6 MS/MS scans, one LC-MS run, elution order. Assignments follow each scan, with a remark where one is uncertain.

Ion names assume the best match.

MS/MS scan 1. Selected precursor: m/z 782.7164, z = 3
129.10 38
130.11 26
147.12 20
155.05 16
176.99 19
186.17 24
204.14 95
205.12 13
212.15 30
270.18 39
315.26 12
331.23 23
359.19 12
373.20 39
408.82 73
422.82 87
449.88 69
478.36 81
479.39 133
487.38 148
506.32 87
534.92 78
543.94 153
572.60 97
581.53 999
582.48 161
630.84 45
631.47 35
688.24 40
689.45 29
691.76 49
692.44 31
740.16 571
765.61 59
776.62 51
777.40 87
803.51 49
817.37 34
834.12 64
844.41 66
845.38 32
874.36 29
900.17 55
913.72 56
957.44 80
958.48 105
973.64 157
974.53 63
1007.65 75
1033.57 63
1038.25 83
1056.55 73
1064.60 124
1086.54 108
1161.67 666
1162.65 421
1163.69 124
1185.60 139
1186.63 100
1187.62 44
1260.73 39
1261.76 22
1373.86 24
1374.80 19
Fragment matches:
129.10 → y1-H2O
147.12 → y1
186.17 → y2-H2O
204.14 → y2
478.36 → b7-H2O++
487.38 → b7++
543.94 → b8++
572.60 → y12-H2O++
581.53 → y12++
630.84 → y13++
765.61 → y16++
803.51 → y8
817.37 → b5
834.12 → y17++
874.36 → b6
957.44 → b17++
973.64 → b7
974.53 → b7 iso1
1064.60 → y11
1086.54 → b8
1161.67 → y12
1162.65 → y12 iso1
1185.60 → b9
1186.63 → b9 iso1
1260.73 → y13
1261.76 → y13 iso1
1373.86 → y14
1374.80 → y14 iso1
Sequences that fit:
1. LC[Glutathione]SAHGVLVPGGFGVRGTEGK	85%
2. anything else	15%
Modifications: glutathionylation on C2
Explained intensity: 60%
Precursor neutral mass: 2345.127 Da
Residues the ladder does not order: L1-A4, G11-F13, G14-G17, T18-E19

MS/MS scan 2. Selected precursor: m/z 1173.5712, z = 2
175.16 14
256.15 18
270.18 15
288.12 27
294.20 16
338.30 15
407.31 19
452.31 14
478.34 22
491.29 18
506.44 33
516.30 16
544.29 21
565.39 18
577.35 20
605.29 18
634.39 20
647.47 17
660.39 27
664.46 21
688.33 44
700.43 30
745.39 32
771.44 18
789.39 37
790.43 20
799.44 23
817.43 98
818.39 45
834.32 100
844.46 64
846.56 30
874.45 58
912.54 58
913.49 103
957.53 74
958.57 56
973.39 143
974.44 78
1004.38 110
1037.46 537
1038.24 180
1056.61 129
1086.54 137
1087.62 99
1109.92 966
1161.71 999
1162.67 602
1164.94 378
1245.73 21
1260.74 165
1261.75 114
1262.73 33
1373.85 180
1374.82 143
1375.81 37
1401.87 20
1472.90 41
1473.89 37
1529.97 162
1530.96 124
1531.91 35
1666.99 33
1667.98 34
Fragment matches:
491.29 → y5
647.47 → y6
789.39 → a5
799.44 → b5-H2O
817.43 → b5
818.39 → b5 iso1
834.32 → y17++
846.56 → a6
874.45 → b6
973.39 → b7
974.44 → b7 iso1
1086.54 → b8
1087.62 → b8 iso1
1161.71 → y12
1162.67 → y12 iso1
1164.94 → prec-H2O++
1260.74 → y13
1261.75 → y13 iso1
1373.85 → y14
1374.82 → y14 iso1
1472.90 → y15
1473.89 → y15 iso1
1529.97 → y16
1530.96 → y16 iso1
1666.99 → y17
1667.98 → y17 iso1
Sequences that fit:
1. LC[Glutathione]SAHGVLVPGGFGVRGTEGK	40%
2. anything else	60%
Precursor neutral mass: 2345.128 Da

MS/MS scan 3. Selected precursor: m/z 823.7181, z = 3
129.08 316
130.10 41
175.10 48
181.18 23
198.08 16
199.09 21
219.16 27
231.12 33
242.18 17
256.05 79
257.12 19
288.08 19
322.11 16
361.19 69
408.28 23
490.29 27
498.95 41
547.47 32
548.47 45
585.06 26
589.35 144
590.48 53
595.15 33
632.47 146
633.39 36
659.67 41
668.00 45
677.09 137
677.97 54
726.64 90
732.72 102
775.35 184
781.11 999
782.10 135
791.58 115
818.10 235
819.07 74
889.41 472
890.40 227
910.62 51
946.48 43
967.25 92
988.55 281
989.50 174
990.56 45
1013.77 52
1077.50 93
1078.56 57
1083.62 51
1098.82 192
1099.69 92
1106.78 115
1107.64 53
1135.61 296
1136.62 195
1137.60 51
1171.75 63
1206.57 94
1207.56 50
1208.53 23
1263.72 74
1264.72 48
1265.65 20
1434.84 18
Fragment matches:
175.10 → y1
181.18 → y3++
361.19 → y3
490.29 → y4
547.47 → b7++
589.35 → y5
590.48 → y5 iso1
632.47 → y11++
668.00 → b9++
732.72 → b10-H2O++ or b10-NH3++
781.11 → y18+++ or y14++
818.10 → prec-H2O+++
889.41 → y8
910.62 → y16++
967.25 → y17++
988.55 → y9
989.50 → y9 iso1
1083.62 → b17++
1135.61 → y10
1136.62 → y10 iso1
1206.57 → b8
1207.56 → b8 iso1
1263.72 → y11
1264.72 → y11 iso1
Sequences that fit:
1. KC[Glutathione]LEEQGLKFVGQDVEGER	90%
Modifications: glutathionylation on C2
Explained intensity: 58%
Precursor neutral mass: 2468.132 Da
Residues the ladder does not order: K1-C2, E4-G7, G12-D14

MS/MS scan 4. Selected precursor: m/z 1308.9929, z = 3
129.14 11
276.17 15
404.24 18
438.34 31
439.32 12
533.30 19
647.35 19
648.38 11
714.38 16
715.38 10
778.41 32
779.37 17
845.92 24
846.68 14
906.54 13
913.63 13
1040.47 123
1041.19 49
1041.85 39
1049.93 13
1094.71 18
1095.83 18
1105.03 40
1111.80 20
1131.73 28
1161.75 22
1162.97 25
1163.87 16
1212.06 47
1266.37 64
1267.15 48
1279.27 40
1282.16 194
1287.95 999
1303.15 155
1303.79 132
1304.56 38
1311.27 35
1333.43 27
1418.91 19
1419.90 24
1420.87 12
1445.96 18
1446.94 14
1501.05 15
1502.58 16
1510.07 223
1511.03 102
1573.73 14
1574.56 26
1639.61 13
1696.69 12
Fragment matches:
438.34 → y4
439.32 → y4 iso1
778.41 → b6
779.37 → b6 iso1
1040.47 → y18++
1111.80 → y10
1131.73 → b9
1162.97 → b29+++
1212.06 → y21++
1282.16 → y12
Sequences that fit:
1. M[Oxidation]QQENMKPQEQLTLEPYERDHAVVVGVYRPPPK with an M+2 precursor	90%
Modifications: oxidation on M1
Explained intensity: 18%
Precursor neutral mass: 3923.957 Da (M+2 peak)
Residues the ladder does not order: M1-M6, K7-Q9, E10-L12, T13-E15, P16-H21, A22-V23, V24-R29, P30-K33

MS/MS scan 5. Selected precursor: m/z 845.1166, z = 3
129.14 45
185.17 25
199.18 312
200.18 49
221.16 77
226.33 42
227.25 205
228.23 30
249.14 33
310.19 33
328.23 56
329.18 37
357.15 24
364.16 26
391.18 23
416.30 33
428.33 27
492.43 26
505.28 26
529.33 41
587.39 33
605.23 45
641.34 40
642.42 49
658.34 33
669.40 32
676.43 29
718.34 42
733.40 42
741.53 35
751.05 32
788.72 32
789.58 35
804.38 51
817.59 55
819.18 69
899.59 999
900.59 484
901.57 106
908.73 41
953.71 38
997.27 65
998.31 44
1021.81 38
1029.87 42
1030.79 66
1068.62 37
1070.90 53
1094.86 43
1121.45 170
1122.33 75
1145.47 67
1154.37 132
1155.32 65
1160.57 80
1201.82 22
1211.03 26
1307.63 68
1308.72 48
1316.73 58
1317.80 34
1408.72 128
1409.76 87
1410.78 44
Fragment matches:
199.18 → a2
227.25 → b2
310.19 → b3-H2O
328.23 → b3
416.30 → y4
529.33 → y5
642.42 → y6
718.34 → b6
741.53 → y7
899.59 → y9
900.59 → y9 iso1
908.73 → y18++
1154.37 → y22++
1316.73 → y13
1317.80 → y13 iso1
Sequences that fit:
1. ILTFDQLALDSPKGC[Dioxidation]GTVLLSGPR	85%
2. anything else	15%
Modifications: dioxidation on C15
Explained intensity: 51%
Precursor neutral mass: 2532.328 Da
Residues the ladder does not order: F4-Q6, L7-S11, P12-C15, G16-T17, S21-R24

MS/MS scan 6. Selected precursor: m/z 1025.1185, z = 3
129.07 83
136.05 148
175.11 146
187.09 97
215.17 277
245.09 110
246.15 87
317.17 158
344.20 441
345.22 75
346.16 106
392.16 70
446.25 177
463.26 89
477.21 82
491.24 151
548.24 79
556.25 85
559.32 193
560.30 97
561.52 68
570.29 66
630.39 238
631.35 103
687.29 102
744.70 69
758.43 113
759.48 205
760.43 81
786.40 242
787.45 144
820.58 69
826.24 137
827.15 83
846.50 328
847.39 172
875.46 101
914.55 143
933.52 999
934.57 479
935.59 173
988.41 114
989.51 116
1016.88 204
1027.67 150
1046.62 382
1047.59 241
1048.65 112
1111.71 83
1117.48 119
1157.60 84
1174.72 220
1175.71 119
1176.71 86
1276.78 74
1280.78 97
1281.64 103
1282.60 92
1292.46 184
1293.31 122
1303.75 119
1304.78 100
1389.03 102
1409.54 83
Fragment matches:
136.05 → Imm-Y
175.11 → y1
187.09 → a2
215.17 → b2
317.17 → y3
344.20 → b3
446.25 → y4
463.26 → a4
491.24 → b4
559.32 → y5
570.29 → b5-H2O
630.39 → y6
631.35 → y6 iso1
759.48 → y7
760.43 → y7 iso1
846.50 → y8
847.39 → y8 iso1
933.52 → y9
934.57 → y9 iso1
1046.62 → y10
1047.59 → y10 iso1
1111.71 → y20++
1157.60 → y11-NH3
1174.72 → y11
1175.71 → y11 iso1
1276.78 → b11
1292.46 → y23++
1303.75 → y12
1304.78 → y12 iso1
Sequences that fit:
1. VDEFPLC[Trioxidation]GHMVSDEYEQLSSEALEAAR	80%
2. anything else	20%
Precursor neutral mass: 3072.334 Da

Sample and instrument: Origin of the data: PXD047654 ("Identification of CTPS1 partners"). The biological source of the sample is Homo sapiens. The study asks which proteins associate with the CTP synthetase CTPS1. GFP-tagged CTPS1 or GFP alone was stably expressed in CTPS1-knockout HEK293T cells and pulled down with anti-GFP beads for interactor identification by LC-MS/MS, with four independent samples per bait. Sample details: strain: HEK293T; material: cells; extract: GFP-Trap immunoprecipitate, on-bead tryptic digest. The sample was digested using trypsin. Precursors were fragmented using HCD; instrument: Orbitrap Fusion. Fragment masses are of low resolution, good to about 0.5 m/z.